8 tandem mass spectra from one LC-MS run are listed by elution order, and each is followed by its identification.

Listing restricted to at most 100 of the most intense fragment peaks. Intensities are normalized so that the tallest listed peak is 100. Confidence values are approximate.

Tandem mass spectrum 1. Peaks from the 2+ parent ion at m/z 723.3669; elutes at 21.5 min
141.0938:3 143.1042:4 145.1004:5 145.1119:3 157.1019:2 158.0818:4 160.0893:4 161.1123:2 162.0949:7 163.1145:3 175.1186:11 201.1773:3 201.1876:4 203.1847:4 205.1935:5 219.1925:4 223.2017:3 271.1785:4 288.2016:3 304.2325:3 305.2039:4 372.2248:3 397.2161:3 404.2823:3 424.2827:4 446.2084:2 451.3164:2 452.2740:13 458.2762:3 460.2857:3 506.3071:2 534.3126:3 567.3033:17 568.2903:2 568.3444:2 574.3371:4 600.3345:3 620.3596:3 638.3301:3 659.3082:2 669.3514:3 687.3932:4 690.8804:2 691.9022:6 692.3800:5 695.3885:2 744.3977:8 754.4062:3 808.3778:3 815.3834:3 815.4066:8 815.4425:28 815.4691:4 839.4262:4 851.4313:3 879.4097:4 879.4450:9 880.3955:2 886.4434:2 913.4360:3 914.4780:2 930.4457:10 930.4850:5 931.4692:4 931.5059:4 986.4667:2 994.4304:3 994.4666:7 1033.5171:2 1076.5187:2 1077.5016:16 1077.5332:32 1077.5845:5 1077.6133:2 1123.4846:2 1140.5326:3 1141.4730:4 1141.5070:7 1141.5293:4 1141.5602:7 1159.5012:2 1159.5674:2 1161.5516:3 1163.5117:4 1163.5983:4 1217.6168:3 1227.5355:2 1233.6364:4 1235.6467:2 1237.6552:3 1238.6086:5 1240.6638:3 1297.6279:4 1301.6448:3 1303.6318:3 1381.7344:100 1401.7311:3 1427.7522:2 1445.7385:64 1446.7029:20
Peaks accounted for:
| m/z | ion |
|---|---|
| 175.1186 | y1 +R |
| 288.2016 | y2 +I |
| 460.2857 | y4 +AT |
| 879.4450 | y9 |
| 994.4666 | y10 +D |
| 452.2740 | b1 +[+304.2054]-F |
| 567.3033 | b2 +D |
| 839.4262 | b6 |
| 986.4667 | b7 +M[+15.9949] |
| 271.1785 | y2-NH3 |
| 372.2248 | y3-NH3 |
| 744.3977 | y8-CH4SO |
| 1140.5326 | b9-H2O |
| 424.2827 | a1 |
| 1445.7385 | parent |
Match: [+304.2054]-FDAGSGM[+15.9949]ATIR
ID confidence: 0.90
Other candidates: none
PTMs: an iTRAQ 8-plex tag on the N-terminus and oxidation on M7
Protein's organism: Felis catus
Order not shown by the fragments: A3-G6, A8-T9

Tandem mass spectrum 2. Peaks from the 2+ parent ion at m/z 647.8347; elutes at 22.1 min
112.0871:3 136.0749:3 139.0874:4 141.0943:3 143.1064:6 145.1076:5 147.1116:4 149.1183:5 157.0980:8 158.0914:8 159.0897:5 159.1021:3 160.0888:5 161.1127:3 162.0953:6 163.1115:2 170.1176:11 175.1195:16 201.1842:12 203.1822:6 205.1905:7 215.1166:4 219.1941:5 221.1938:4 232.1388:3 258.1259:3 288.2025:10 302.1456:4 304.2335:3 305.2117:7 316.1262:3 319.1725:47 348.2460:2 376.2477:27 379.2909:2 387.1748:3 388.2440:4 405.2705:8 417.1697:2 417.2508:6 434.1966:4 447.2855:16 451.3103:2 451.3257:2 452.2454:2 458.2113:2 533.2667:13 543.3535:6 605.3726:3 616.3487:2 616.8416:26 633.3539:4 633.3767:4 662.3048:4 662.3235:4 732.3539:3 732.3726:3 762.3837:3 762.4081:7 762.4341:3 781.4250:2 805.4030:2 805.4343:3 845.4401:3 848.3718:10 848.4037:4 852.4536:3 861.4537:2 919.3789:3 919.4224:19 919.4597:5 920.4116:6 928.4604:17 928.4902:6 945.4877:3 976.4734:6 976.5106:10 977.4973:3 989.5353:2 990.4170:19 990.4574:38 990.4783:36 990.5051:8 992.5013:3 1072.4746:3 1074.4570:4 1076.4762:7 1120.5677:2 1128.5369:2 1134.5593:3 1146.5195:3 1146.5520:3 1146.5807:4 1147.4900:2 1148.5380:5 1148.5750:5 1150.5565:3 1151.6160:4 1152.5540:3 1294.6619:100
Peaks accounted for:
| m/z | ion |
|---|---|
| 175.1195 | y1 +R |
| 232.1388 | y2 +G |
| 319.1725 | y3 +S |
| 434.1966 | y4 +D |
| 533.2667 | y5 +V |
| 662.3048 | y6 +E |
| 848.4037 | y7 +W |
| 919.4224 | y8 +A |
| 376.2477 | b1 +[+304.2054]-A |
| 447.2855 | b2 +A |
| 633.3767 | b3 +W |
| 762.4081 | b4 +E |
| 976.5106 | b6 +VD |
| 1120.5677 | b8 +SG |
| 158.0914 | y1-NH3 |
| 215.1166 | y2-NH3 |
| 302.1456 | y3-NH3 |
| 417.1697 | y4-NH3 |
| 605.3726 | a3 |
| 1294.6619 | parent |
| 112.0871 | immonium R-NH3 |
| 159.0897 | immonium W |
| 305.2117 | intact tag |
Match: [+304.2054]-AAWEVDSGR
ID confidence: 0.99
Other candidates: none
PTMs: an iTRAQ 8-plex tag on the N-terminus
Protein's organism: Felis catus
Order not shown by the fragments: none

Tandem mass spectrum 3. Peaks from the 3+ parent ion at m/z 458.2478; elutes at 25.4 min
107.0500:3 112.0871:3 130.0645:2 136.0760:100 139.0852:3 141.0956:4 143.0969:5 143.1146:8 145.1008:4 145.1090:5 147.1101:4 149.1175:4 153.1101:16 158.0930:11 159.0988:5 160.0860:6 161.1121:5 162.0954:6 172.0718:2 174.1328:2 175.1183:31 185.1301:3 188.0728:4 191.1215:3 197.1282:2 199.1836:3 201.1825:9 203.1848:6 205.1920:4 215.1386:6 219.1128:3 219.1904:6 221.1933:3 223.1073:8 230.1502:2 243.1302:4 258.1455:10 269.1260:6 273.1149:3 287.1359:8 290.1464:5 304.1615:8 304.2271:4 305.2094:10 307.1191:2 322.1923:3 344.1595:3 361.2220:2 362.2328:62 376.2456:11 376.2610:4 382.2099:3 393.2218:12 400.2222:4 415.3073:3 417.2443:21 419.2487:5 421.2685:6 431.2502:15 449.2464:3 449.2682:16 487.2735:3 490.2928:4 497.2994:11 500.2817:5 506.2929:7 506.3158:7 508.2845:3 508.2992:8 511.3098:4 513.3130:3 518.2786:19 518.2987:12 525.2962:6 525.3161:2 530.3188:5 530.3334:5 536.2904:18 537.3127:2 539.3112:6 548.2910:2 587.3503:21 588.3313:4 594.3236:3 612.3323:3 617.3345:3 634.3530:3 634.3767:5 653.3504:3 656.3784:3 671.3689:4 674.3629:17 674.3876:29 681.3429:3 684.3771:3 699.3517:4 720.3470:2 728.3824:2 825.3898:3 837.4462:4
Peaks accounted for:
| m/z | ion |
|---|---|
| 175.1183 | y1 +R |
| 304.1615 | y2 +E |
| 417.2443 | y3 +L |
| 530.3334 | y4 +L |
| 587.3503 | y5 +G |
| 674.3876 | y6 +S |
| 837.4462 | y7 +Y |
| 362.2328 | b1 +[+304.2054]-G |
| 449.2682 | b2 +S |
| 536.2904 | b3 +S |
| 699.3517 | b4 +Y |
| 158.0930 | y1-NH3 |
| 287.1359 | y2-NH3 |
| 400.2222 | y3-NH3 |
| 656.3784 | y6-H2O |
| 431.2502 | b2-H2O |
| 518.2786 | b3-H2O |
| 681.3429 | b4-H2O |
| 421.2685 | a2 |
| 508.2992 | a3 |
| 671.3689 | a4 |
| 258.1455 | internal-SGL |
| 112.0871 | immonium R-NH3 |
| 136.0760 | immonium Y |
| 305.2094 | intact tag |
Match: [+304.2054]-GSSYSGLLER
ID confidence: 0.99
Other candidates: none
PTMs: an iTRAQ 8-plex tag on the N-terminus
Protein's organism: Felis catus
Order not shown by the fragments: none

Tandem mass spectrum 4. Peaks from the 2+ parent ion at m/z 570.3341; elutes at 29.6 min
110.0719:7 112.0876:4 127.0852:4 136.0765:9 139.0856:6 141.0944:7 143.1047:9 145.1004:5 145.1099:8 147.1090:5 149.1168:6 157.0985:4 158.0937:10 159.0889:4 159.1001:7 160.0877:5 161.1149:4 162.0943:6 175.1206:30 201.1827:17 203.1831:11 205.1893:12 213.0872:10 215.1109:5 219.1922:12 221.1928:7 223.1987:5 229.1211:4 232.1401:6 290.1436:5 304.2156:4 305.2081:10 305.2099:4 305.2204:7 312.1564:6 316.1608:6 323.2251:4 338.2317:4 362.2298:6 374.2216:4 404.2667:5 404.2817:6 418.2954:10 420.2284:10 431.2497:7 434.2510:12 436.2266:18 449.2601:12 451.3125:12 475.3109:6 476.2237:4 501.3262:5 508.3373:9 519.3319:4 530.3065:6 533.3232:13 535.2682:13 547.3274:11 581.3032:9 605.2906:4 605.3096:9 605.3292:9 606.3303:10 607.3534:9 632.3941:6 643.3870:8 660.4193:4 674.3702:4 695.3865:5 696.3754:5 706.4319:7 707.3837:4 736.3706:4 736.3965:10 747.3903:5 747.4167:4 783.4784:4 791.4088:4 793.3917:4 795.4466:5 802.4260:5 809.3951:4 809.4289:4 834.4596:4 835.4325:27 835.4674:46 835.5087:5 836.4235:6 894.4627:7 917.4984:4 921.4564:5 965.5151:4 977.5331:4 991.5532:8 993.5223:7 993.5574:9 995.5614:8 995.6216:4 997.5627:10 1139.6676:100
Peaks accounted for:
| m/z | ion |
|---|---|
| 175.1206 | y1 +R |
| 232.1401 | y2 +G |
| 607.3534 | y5 +YVI |
| 736.3965 | y6 +E |
| 404.2817 | b1 +[+304.2054]-V |
| 533.3232 | b2 +E |
| 696.3754 | b3 +Y |
| 795.4466 | b4 +V |
| 158.0937 | y1-NH3 |
| 215.1109 | y2-NH3 |
| 1139.6676 | parent |
| 112.0876 | immonium R-NH3 |
| 136.0765 | immonium Y |
| 305.2099 | intact tag |
Match: [+304.2054]-VEYVIGR
ID confidence: 0.90
Other candidates: none
PTMs: an iTRAQ 8-plex tag on the N-terminus
Protein's organism: Felis catus
Order not shown by the fragments: none

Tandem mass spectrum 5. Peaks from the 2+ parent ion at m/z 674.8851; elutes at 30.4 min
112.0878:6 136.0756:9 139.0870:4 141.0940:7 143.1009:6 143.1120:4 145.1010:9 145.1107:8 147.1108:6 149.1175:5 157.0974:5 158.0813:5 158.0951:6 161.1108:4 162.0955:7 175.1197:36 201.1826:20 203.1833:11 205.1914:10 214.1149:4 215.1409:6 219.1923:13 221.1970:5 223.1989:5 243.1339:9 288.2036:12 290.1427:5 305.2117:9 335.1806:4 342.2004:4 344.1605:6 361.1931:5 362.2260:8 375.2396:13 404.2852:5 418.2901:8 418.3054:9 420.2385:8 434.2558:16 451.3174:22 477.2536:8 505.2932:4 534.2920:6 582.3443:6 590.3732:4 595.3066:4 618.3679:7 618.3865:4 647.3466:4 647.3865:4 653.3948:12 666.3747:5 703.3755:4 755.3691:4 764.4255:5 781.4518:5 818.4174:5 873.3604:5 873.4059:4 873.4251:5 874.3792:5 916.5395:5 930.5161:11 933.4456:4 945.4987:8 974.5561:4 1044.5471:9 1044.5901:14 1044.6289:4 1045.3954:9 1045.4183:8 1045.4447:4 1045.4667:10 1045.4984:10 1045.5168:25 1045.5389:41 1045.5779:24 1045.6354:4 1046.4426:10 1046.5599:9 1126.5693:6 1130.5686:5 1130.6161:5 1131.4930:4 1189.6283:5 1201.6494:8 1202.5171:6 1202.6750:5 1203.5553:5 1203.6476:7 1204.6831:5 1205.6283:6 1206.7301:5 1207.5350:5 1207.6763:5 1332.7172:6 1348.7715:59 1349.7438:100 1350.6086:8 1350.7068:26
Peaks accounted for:
| m/z | ion |
|---|---|
| 175.1197 | y1 +R |
| 288.2036 | y2 +I |
| 375.2396 | y3 +S |
| 434.2558 | b1 +[+304.2054]-E |
| 505.2932 | b2 +A |
| 974.5561 | b6 |
| 158.0951 | y1-NH3 |
| 1044.5471 | b7-NH3 |
| 666.3747 | parent-NH3^2 |
| 1348.7715 | parent |
| 112.0878 | immonium R-NH3 |
| 305.2117 | intact tag |
Match: [+304.2054]-EAILQDSIR
ID confidence: 0.90
Other candidates: none
PTMs: an iTRAQ 8-plex tag on the N-terminus
Protein's organism: Felis catus
Order not shown by the fragments: I3-D6

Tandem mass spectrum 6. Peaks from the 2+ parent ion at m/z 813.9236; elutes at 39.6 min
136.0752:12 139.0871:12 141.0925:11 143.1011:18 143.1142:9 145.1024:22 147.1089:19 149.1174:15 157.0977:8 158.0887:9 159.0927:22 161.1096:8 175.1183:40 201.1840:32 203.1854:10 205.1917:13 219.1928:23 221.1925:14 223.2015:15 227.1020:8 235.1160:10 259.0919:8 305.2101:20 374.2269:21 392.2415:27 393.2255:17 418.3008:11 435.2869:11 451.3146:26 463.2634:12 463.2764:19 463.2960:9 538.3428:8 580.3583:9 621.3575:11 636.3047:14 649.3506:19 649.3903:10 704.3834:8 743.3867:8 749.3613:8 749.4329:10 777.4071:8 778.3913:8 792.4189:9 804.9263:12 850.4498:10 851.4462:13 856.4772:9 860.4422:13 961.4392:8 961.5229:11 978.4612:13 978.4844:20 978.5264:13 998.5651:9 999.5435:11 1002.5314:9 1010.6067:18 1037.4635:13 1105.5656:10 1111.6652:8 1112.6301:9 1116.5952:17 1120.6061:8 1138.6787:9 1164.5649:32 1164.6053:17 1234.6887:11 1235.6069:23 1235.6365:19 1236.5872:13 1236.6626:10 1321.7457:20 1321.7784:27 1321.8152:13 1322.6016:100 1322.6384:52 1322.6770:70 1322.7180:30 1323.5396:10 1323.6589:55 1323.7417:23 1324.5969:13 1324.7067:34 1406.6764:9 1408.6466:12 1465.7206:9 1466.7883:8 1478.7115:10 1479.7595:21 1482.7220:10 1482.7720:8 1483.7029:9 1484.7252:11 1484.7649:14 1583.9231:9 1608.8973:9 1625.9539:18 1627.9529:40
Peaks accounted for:
| m/z | ion |
|---|---|
| 175.1183 | y1 +R |
| 393.2255 | y3 +FA |
| 636.3047 | y5 +NE |
| 850.4498 | y7 +TL |
| 978.4844 | y8 +Q |
| 1164.5649 | y9 +W |
| 1235.6069 | y10 +A |
| 392.2415 | b1 +[+304.2054]-S |
| 463.2764 | b2 +A |
| 649.3506 | b3 +W |
| 777.4071 | b4 +Q |
| 1105.5656 | b7 +TLN |
| 158.0887 | y1-NH3 |
| 860.4422 | b5-H2O |
| 435.2869 | a2 |
| 621.3575 | a3 |
| 804.9263 | parent-H2O^2 |
| 159.0927 | immonium W |
| 305.2101 | intact tag |
Match: [+304.2054]-SAWQTLNEFAR
ID confidence: 0.99
Other candidates: none
PTMs: an iTRAQ 8-plex tag on the N-terminus
Protein's organism: Felis catus
Order not shown by the fragments: T5-L6, F9-A10

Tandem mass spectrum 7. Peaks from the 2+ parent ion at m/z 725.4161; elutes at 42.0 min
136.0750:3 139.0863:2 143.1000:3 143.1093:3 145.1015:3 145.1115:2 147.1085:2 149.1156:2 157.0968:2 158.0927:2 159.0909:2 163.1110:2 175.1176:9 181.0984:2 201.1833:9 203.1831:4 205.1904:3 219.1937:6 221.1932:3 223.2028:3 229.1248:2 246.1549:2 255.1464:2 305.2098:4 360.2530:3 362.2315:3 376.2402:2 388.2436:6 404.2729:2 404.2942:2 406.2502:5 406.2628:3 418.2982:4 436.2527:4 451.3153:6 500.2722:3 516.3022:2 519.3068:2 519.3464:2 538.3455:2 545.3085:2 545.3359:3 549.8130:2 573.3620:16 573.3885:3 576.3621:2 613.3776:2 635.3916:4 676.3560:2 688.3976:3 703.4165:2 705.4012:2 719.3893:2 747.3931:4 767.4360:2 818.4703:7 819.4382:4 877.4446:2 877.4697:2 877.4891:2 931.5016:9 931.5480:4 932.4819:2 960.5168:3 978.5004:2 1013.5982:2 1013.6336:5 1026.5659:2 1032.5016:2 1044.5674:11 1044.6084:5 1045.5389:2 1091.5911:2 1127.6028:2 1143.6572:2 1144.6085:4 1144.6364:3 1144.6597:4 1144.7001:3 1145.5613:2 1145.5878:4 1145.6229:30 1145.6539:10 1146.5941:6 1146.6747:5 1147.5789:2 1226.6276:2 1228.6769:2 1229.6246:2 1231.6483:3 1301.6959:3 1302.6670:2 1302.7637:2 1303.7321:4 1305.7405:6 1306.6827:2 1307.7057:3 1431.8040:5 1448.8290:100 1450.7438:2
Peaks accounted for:
| m/z | ion |
|---|---|
| 175.1176 | y1 +R |
| 246.1549 | y2 +A |
| 573.3620 | y5 +TLL |
| 688.3976 | y6 +D |
| 931.5016 | y8 +GW |
| 1044.5674 | y9 +L |
| 406.2628 | b1 +[+304.2054]-T |
| 519.3464 | b2 +L |
| 576.3621 | b3 +G |
| 877.4697 | b5 +WD |
| 978.5004 | b6 +T |
| 1091.5911 | b7 +L |
| 158.0927 | y1-NH3 |
| 229.1248 | y2-NH3 |
| 1026.5659 | y9-H2O |
| 960.5168 | b6-H2O |
| 159.0909 | immonium W |
| 305.2098 | intact tag |
Match: [+304.2054]-TLGWDTLLAR
ID confidence: 0.99
Other candidates: none
PTMs: an iTRAQ 8-plex tag on the N-terminus
Protein's organism: Felis catus
Order not shown by the fragments: none

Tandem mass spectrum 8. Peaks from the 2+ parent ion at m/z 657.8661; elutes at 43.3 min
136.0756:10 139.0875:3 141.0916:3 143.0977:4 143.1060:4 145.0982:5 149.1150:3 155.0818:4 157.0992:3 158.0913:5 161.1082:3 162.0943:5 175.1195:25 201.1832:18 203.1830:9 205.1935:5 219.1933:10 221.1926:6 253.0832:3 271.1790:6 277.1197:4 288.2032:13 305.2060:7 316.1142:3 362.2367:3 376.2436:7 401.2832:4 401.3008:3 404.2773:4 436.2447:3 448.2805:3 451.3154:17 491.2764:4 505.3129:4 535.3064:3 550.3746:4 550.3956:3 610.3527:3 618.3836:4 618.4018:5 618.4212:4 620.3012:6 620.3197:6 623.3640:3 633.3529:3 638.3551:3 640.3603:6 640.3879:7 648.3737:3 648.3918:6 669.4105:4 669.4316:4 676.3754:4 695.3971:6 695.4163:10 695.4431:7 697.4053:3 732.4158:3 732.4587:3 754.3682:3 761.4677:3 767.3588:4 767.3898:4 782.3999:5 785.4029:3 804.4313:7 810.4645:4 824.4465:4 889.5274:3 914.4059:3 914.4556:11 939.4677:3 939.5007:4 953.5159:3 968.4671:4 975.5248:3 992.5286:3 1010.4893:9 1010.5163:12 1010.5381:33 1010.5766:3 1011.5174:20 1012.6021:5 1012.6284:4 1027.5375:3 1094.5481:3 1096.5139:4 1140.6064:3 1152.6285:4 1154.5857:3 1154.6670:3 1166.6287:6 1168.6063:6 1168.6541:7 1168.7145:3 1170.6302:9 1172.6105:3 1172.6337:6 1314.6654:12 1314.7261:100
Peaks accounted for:
| m/z | ion |
|---|---|
| 175.1195 | y1 +R |
| 288.2032 | y2 +I |
| 401.2832 | y3 +L |
| 953.5159 | y7 |
| 362.2367 | b1 +[+304.2054]-G |
| 491.2764 | b2 +E |
| 638.3551 | b3 +F |
| 785.4029 | b4 +F |
| 914.4556 | b5 +E |
| 1027.5375 | b6 +L |
| 1140.6064 | b7 +I |
| 158.0913 | y1-NH3 |
| 271.1790 | y2-NH3 |
| 767.3898 | b4-H2O |
| 610.3527 | a3 |
Match: [+304.2054]-GEFFELIR
ID confidence: 0.90
Other candidates: none
PTMs: an iTRAQ 8-plex tag on the N-terminus
Protein's organism: Felis catus
Order not shown by the fragments: none

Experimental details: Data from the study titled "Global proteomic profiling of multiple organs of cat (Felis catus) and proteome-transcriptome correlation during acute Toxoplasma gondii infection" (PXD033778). Sample from Felis catus. Enzyme: trypsin. The instrument in this experiment was TripleTOF 5600.